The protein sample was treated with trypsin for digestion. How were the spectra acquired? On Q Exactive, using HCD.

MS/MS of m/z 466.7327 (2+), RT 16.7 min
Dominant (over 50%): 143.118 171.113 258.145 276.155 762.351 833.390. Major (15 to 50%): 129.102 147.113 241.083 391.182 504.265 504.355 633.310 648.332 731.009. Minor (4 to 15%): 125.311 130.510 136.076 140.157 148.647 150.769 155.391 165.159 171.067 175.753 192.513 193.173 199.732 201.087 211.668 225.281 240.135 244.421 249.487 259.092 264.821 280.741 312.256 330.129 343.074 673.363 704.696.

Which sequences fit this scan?
- VAEELDEK, high

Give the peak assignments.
[(147.113, "y1"), (276.155, "y2"), (391.182, "y3"), (504.265, "y4"), (633.310, "y5"), (762.351, "y6"), (833.390, "y7"), (171.113, "b2"), (129.102, "y1-H2O"), (258.145, "y2-H2O"), (143.118, "a2"), (201.087, "internal-AE"), (241.083, "internal-EE-H2O"), (259.092, "internal-EE"), (330.129, "internal-AEE")]

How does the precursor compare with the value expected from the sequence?
Using the theoretical m/z of 466.7322, one obtains an error of +1.1 ppm.

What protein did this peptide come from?
Glutamate--tRNA ligase (gltX, A0A2K8U3Z9), residues 413 to 420.

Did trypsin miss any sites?
No.

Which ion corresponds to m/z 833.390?
m/z 833.390 is y7: the last 7 residues (AEELDEK), charge 1+.